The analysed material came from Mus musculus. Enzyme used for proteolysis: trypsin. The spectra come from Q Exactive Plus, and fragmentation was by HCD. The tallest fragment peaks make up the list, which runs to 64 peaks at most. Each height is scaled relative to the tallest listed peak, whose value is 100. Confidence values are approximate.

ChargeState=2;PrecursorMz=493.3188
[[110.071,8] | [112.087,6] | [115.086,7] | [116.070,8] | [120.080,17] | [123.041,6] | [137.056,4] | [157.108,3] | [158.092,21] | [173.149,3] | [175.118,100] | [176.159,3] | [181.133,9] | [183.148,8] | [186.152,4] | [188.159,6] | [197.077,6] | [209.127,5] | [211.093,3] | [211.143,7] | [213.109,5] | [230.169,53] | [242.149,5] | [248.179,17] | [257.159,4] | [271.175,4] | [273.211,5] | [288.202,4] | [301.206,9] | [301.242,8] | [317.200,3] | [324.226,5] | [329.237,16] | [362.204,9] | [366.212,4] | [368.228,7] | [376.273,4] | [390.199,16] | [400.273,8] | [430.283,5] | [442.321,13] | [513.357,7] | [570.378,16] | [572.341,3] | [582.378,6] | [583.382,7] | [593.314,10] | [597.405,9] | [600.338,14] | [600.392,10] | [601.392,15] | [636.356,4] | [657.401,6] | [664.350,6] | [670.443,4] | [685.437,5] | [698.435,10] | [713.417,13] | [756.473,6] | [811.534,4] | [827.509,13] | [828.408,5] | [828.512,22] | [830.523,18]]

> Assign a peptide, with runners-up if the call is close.
[+229.1629]-VLAGQLR (98%)

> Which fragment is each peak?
{"immonium R-NH3": 112.09, "y1-H2O": 157.11, "y1-NH3": 158.09, "y1": 175.12, "cleaved tag": 230.17, "LAG internal": 242.15, "y2-NH3": 271.18, "y2": 288.20, "a1": 301.24, "b1": 329.24, "b2": 442.32, "b3": 513.36, "b4": 570.38, "y6": 657.40, "a5": 670.44, "b5": 698.44}

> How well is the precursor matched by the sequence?
With a calculated m/z of 493.3214, the error comes to -5.3 ppm.